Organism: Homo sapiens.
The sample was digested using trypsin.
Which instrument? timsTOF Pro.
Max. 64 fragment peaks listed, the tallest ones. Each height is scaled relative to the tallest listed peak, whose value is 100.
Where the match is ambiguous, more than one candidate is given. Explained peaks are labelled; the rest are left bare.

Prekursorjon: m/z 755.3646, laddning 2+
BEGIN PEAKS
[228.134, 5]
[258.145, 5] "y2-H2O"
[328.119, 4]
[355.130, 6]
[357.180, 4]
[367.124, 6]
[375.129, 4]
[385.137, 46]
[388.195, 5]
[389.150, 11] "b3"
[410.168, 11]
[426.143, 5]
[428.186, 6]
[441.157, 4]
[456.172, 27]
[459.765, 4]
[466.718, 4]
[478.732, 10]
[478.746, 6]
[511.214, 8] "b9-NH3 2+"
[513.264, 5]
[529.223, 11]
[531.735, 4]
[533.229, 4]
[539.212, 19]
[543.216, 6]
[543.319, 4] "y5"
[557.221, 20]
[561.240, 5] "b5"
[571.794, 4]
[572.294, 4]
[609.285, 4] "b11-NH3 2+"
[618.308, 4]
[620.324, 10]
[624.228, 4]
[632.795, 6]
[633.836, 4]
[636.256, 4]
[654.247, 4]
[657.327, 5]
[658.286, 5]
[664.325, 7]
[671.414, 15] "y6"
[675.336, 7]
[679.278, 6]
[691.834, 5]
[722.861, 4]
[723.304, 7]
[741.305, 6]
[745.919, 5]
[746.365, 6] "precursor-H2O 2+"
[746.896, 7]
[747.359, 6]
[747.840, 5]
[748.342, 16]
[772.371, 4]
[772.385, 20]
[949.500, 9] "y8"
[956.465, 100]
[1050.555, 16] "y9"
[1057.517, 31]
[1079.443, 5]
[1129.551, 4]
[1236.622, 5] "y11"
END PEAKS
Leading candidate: VC[Propionamide]DATYDKAPVEK
How sure: high, 99%
Elemental formula: C65H104N16O23S
Calculated mass: 1508.7181 Da
Intensity explained: 15%
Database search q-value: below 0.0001
Protein: Protein tyrosine phosphatase type IVA 2 (PTP4A2, Q12974)
Position in protein: 45-57
Taxon: Homo sapiens
Measured neutral mass: 1508.715 Da
Stretches of unproven order: V1-C2, Y6-D7, A9-K13